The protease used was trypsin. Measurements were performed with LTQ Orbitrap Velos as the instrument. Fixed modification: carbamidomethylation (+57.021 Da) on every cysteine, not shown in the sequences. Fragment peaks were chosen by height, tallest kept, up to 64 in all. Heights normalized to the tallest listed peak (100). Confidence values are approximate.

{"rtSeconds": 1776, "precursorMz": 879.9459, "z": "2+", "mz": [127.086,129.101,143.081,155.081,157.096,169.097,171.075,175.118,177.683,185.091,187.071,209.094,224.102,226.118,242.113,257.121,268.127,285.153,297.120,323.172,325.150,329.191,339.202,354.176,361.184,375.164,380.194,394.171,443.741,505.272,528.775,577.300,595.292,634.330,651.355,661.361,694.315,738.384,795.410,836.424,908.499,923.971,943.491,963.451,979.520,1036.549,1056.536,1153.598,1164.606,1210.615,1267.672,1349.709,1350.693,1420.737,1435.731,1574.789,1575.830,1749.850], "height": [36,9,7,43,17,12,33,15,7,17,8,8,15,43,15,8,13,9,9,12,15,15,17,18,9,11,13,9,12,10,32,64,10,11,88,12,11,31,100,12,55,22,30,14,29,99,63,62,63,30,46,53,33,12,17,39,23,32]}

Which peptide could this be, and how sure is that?
SPGPAGQQGAIGSPGPAGPR
Reliability: firm

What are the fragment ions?
- 127.09: int(PG-28)
- 155.08: int(PG)
- 157.10: a2
- 169.10: int(PA)
- 175.12: y1
- 185.09: b2
- 224.10: b3-18
- 226.12: int(GPA)
- 242.11: b3
- 257.12: int(QQ)
- 323.17: int(PGPA)
- 329.19: y3
- 354.18: int(PAGQ)
- 380.19: int(PGPAG)
- 595.29: b7
- 634.33: y7-17
- 651.36: y7
- 738.38: y8
- 795.41: y9
- 836.42: y19^2
- 908.50: y10
- 979.52: y11
- 1036.55: y12
- 1164.61: y13
- 1349.71: y15
- 1420.74: y16
- 1574.79: y18

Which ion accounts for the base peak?
m/z 795.410 represents y9, namely the last 9 residues (GSPGPAGPR), charge 1+.

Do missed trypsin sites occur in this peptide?
Zero missed sites.

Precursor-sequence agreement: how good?
Error in ppm: -2.1 (calculated m/z 879.9477).